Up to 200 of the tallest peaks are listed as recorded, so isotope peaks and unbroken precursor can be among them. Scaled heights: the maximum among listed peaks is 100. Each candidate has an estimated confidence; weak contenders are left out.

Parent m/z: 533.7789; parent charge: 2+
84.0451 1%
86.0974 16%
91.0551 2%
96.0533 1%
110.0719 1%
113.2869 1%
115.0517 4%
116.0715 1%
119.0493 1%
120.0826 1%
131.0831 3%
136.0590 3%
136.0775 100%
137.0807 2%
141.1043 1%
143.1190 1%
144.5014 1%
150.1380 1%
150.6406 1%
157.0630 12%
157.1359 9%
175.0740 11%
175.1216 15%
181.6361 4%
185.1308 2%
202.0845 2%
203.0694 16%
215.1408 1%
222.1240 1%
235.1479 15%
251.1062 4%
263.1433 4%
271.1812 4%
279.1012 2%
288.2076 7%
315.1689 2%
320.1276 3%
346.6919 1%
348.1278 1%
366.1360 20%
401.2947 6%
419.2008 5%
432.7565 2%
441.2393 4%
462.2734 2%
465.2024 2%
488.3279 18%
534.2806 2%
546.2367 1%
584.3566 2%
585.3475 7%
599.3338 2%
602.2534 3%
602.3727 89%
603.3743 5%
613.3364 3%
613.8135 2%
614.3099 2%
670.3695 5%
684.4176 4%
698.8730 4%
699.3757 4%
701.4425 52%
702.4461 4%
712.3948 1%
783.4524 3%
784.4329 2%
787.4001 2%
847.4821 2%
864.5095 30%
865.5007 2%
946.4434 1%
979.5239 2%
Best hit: SDYVNSIIR, probability 99%
Modifications: none; Mass error: -2.1 ppm; Cleavages seen: 7 of 8; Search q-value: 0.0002
Peak assignments: y1 = 175.12, y2 = 288.21, y3 = 401.29, y4 = 488.33, y5 = 602.37, y6 = 701.44, y7 = 864.51, y7²⁺ = 432.76, b2 = 203.07, b3 = 366.14, b4 = 465.20, y2-NH3 = 271.18, y5-H2O = 584.36, y5-NH3 = 585.35, y6-NH3 = 684.42, y7-NH3 = 847.48, b3-H2O = 348.13, a2 = 175.07, internal NS = 202.08, internal YV-CO = 235.15, internal DY-CO = 251.11, internal YV = 263.14, internal DY = 279.10, internal NSI = 315.17, imm. L/I = 86.10, imm. Y = 136.08, imm. Y M+1 = 137.08, y5 M+1 = 603.37, y6 M+1 = 702.45

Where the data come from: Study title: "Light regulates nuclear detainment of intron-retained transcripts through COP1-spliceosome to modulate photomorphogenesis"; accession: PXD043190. Biological source: Arabidopsis thaliana. Sample conditions: genotype: DCS3 overexpression (HA tag); treatment: immunoprecipitation bait DCS3 (HA tag). Proteins were proteolysed with trypsin. Peptides were fragmented with HCD and the spectra were recorded on Orbitrap Fusion.